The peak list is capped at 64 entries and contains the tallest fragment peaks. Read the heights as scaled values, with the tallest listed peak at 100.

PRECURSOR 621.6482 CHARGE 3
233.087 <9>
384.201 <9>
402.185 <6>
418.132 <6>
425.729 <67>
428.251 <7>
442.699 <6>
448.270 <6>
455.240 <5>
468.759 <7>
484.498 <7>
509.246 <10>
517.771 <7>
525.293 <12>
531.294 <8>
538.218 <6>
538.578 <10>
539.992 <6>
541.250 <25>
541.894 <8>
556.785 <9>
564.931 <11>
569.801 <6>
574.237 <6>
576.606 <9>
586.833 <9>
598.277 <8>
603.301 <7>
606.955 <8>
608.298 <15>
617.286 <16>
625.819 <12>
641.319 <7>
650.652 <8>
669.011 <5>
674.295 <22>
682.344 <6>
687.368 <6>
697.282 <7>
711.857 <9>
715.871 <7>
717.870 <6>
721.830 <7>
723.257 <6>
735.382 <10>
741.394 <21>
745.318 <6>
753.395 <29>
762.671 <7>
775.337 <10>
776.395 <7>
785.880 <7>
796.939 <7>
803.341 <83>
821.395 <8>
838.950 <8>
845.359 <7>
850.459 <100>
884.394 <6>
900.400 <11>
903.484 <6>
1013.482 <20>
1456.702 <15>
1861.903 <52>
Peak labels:
- 541.250: y4
- 753.395: y6 +IV
- 850.459: y7 +P
- 425.729: y7++
- 617.286: b4
- 674.295: b5 +G
- 803.341: b6 +E
- 402.185: b6++
- 900.400: b7 +P
- 1013.482: b8 +I
- 603.301: b10-H2O++
Candidate sequences: {"(pyro)-QRYWGEPIPIVHC(cam)PK": "very strong"}
Mods: cyclisation to pyroglutamate on the N-terminus and carbamidomethylation on C13 | Matched intensity: 45% | Bonds covered: 7 of 14 | Neutral mass: 1861.923 Da | Order not fixed by the main ion series: Q1-W4, I10-V11, H12-K15

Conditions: Proteins were subjected to digestion with trypsin.